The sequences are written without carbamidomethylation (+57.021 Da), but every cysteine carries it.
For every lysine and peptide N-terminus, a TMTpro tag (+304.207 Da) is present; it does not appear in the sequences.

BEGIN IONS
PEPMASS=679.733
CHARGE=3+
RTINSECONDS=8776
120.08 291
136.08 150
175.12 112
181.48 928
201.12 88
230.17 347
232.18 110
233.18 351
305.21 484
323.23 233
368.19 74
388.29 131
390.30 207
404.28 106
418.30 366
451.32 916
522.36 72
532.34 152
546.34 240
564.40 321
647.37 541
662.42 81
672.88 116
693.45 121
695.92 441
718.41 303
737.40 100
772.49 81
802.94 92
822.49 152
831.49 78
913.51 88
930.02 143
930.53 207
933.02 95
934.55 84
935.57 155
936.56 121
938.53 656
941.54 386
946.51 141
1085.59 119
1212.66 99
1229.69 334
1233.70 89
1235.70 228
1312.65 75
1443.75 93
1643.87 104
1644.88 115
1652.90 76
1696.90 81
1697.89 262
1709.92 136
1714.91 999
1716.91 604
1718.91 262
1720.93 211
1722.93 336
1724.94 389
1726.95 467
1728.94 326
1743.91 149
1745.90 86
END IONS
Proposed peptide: LNDALDRLEELK
Assignment confidence: firm
Modified residues: only the fixed ones
Chemical formula: C77[13C]14H155N19[15N]4O28
Backbone bonds with an ion: 11 of 11
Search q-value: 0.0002
Precursor neutral mass: 2036.177 Da
Stretches of unproven order: none
Ions assigned: 305.21: whole tag | 390.30: a1 | 418.30: b1 | 451.32: y1 | 532.34: b2 | 546.34: y6++ | 564.40: y2 | 647.37: b3 | 672.88: b9++ | 693.45: y3 | 695.92: y9++ | 718.41: b4 | 737.40: b10++ | 822.49: y4 | 831.49: b5 | 935.57: y5 | 946.51: b6 | 1085.59: b7-NH3

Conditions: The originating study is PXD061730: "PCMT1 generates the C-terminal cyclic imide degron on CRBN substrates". The study's record names Homo sapiens and Mus musculus. Urea lysis, reduction and alkylation, methanol-chloroform precipitation, Lys-C/trypsin digestion, TMTpro 16-plex labelling, high-pH reverse-phase fractionation into 20 pooled fractions, LC-MS/MS on an Orbitrap Eclipse. Recorded for this sample: run type: fraction series; material: hippocampus; tmt channels: wild type and Crbn knockout mice (4 each); fraction: 10. Digestion enzyme: trypsin. The measurements used Orbitrap Eclipse as the mass spectrometer and HCD for fragmentation.